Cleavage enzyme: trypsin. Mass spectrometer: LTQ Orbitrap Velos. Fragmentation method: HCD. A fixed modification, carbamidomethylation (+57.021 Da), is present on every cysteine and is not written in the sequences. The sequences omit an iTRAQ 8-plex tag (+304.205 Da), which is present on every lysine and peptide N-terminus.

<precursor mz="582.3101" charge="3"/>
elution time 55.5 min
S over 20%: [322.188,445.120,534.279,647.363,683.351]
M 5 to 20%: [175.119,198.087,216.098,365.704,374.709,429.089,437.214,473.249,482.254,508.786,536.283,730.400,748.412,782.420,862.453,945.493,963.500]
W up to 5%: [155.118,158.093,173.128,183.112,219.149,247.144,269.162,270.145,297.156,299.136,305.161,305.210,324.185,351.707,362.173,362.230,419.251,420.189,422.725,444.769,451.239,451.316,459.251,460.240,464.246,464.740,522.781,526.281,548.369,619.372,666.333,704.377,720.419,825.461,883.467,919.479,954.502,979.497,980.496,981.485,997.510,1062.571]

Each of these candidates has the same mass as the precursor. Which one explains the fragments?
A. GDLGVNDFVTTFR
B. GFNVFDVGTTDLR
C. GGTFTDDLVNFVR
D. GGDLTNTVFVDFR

Option D, GGDLTNTVFVDFR. The b and y ions that match come to 4 for A, 2 for B, 5 for C and 16 for D.

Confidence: almost certain, 99%
Interpreted peaks:
- y_5, 683.35
- y_2, 322.19
- b_3, 534.28
- b_4, 647.36
- b_5, 748.41
- y_6, 782.42
- b_6, 862.45
- b_7-H2O, 945.49
- b_5-H2O, 730.40
- y_4, 536.28
- y_3, 437.21
- internal-TN-H2O, 198.09
- b_7, 963.50
- y_1, 175.12
- internal-TN, 216.10
- y_7, 883.47
- y_8, 997.51
- y_8-NH3, 980.50
- internal-VF-CO, 219.15
- b_8, 1062.57
- y_8-H2O, 979.50
- y_2-NH3, 305.16
- a_4, 619.37
- y_8-NH3 isotope, 981.49
- b_1, 362.23
- b_2, 419.25
- internal-FVD, 362.17
- internal-VF, 247.14
- y_3-NH3, 420.19
- a_5, 720.42
- intact tag, 305.21
- y_5-NH3, 666.33
- y_1-NH3, 158.09